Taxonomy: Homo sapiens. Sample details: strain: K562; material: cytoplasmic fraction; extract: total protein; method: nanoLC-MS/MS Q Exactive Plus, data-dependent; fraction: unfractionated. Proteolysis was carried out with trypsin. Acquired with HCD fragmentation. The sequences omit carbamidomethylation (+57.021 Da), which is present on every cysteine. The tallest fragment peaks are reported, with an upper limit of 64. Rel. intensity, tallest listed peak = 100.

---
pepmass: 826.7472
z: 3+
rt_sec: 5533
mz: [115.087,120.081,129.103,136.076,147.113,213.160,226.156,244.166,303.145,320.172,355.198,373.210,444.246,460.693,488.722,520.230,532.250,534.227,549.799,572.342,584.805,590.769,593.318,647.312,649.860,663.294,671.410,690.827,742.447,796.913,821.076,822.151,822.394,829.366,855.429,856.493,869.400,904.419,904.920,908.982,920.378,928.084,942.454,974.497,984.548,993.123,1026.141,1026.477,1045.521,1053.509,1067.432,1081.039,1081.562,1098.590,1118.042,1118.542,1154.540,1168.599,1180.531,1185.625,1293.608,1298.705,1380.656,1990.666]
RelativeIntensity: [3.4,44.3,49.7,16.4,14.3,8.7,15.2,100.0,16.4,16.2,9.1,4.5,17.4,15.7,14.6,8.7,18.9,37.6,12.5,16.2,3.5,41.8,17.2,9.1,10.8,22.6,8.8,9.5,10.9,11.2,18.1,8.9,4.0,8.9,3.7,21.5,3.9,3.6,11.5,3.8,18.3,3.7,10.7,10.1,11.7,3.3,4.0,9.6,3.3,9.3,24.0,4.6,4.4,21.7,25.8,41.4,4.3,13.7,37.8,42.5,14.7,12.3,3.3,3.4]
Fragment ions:
m/z 120.081: Imm-F
m/z 129.103: y1-H2O
m/z 136.076: Imm-Y
m/z 147.113: y1
m/z 226.156: y2-H2O
m/z 244.166: y2
m/z 303.145: b2-NH3
m/z 320.172: b2
m/z 355.198: y3-H2O
m/z 373.210: y3
m/z 444.246: y4
m/z 460.693: b7^2+
m/z 532.250: b4
m/z 534.227: b8^2+
m/z 549.799: y10^2+
m/z 572.342: y5
m/z 584.805: y11-NH3^2+
m/z 590.769: b9^2+
m/z 593.318: y11^2+
m/z 647.312: b10^2+
m/z 649.860: y12^2+
m/z 663.294: b5
m/z 671.410: y6
m/z 690.827: b11^2+
m/z 742.447: y7
m/z 821.076: precursor-NH3^3+
m/z 856.493: y8
m/z 904.419: b15^2+
m/z 920.378: b7
m/z 984.548: y9
m/z 1053.509: b18^2+
m/z 1081.562: y10-NH3
m/z 1098.590: y10
m/z 1118.042: b19^2+
m/z 1118.542: b19^2+ isotope
m/z 1168.599: y11-NH3
m/z 1180.531: b9
m/z 1185.625: y11
m/z 1293.608: b10
m/z 1298.705: y12
m/z 1380.656: b11
ID: YRPDMPCFLLSNQNAVKAEPK
Conf.: very high
Lower-ranked matches: none found
Modified residues: only the fixed ones; Formula: C109H172N30O32S2; Calculated monoisotopic mass: 2477.2195 Da; Precursor mass error: +0.1 ppm; Matched intensity: 83%; Backbone bonds with an ion: 17 of 20; From protein: Disks large-associated protein 5 (DLGAP5, Q15398); Precursor neutral mass: 2477.220 Da